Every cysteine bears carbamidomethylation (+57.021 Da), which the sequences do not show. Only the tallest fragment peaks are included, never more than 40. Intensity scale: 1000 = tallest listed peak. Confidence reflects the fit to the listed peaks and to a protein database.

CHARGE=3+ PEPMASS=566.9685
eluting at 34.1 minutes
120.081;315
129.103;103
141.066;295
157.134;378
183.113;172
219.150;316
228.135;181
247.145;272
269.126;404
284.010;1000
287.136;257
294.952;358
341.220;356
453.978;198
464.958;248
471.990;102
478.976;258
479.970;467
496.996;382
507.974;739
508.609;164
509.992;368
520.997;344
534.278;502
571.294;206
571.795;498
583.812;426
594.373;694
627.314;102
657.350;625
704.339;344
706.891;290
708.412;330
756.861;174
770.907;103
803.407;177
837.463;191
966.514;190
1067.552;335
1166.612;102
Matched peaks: 120.081 = imm(F); 129.103 = y1-H2O+; 141.066 = b2-H2O+; 219.150 = int(VF-CO); 228.135 = int(QV); 247.145 = int(VF); 269.126 = b3-H2O+; 287.136 = b3+; 341.220 = y3+; 534.278 = y9++; 583.812 = y10++; 594.373 = y5+; 657.350 = y11++; 706.891 = y12++; 708.412 = y6+; 770.907 = y13++; 837.463 = y7+; 966.514 = y8+; 1067.552 = y9+; 1166.612 = y10+
What it could be:
  GTQVFVTEQ[Deamidated]NPRPPK: high, 90%
  GTQVFVTEQN[Deamidated]PRPPK: very low, 10%
Localization is not certain.
Molecular formula: C75H119N21O24
Share of listed intensity explained: 48%
Source protein: Signal-regulatory protein delta (SIRPD, Q9H106)
Position in protein: 134-148
Taxon: Homo sapiens
Observed mass: 1697.884 Da

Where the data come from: Species: Homo sapiens. Protease for the digest: trypsin. Peptides were fragmented with HCD.